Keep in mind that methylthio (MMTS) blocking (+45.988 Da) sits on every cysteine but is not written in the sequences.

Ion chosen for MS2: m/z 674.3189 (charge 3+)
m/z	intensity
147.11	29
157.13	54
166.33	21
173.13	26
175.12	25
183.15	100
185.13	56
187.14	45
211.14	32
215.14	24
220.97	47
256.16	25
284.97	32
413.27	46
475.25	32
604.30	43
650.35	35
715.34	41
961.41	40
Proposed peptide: ALALNCFAPINDQEGAEAK [fairly confident]
Calculated monoisotopic mass: 2019.9394 Da
Precursor error: -2.2 ppm
Matched intensity: 60%
Precursor neutral mass: 2019.935 Da
Order not fixed by the main ion series: A1-L2, L4-I10, N11-Q13, G15-A18
Marked peaks: 147.11 -> y1 | 157.13 -> a2 | 183.15 -> internal-PI-CO | 185.13 -> b2 | 211.14 -> internal-PI | 256.16 -> b3 | 475.25 -> y5 | 604.30 -> y6 | 715.34 -> y7-NH3 | 961.41 -> y9

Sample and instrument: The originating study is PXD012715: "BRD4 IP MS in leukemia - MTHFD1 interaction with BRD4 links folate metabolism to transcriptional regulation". Material from Homo sapiens was analysed. The sample: strain: MV4-11; material: nuclear extract of leukemia cells; treatment: anti-BRD4 pull-down; extract: BRD4 immunopurification, on-bead digest. Protease: trypsin. Recorded with HCD fragmentation (instrument: Q Exactive).